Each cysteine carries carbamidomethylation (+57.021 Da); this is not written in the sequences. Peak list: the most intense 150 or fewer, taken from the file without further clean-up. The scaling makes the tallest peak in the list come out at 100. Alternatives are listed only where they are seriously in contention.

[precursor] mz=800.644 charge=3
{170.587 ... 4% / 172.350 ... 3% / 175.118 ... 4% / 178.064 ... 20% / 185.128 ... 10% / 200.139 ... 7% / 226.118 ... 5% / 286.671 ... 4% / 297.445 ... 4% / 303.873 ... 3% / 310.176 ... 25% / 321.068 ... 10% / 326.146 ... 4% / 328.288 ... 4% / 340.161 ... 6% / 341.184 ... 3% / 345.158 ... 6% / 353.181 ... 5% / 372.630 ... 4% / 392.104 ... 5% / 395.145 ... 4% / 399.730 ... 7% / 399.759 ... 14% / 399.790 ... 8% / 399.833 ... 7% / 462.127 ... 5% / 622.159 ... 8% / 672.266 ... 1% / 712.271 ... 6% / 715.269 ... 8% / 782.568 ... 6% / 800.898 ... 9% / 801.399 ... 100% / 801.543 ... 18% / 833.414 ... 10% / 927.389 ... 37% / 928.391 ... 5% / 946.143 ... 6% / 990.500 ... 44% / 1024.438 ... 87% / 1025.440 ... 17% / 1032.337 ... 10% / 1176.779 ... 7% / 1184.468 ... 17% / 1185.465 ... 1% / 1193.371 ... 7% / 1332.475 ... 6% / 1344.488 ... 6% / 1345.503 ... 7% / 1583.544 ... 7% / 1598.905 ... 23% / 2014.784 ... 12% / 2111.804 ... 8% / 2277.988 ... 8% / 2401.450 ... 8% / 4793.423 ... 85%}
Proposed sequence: AICCADDIHCCPPGTSCDYK (good)
Molecular formula: C95H146N28O35S5
Theoretical neutral mass: 2398.9109 Da
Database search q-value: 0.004
Neutral mass: 2398.910 Da
Peptide ends: one end was not made by the enzyme
Order taken from the database: A1-I2, C4-H9, P13-T15, S16-D18, Y19-K20
Annotation: 310.176 y2+ +YK | 672.266 y5+ +SCD | 927.389 y8+ +PGT | 1024.438 y9+ +P | 1184.468 y10+ +C | 1344.488 y11+ +C | 185.128 b2+ +AI | 345.158 b3+ +C | 353.181 PPGT internal | 392.104 CCA internal | 462.127 CADD internal | 928.391 y8+ iso1 | 1025.440 y9+ iso1 | 1185.465 y10+ iso1

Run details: The biological source of the sample is Schistosoma mansoni. Experimental condition: material: esophageal fragment of adult worm; time: adult, 45 days after mouse infection. Proteolytic enzyme: trypsin. The experiment used Q Exactive HF as its mass spectrometer.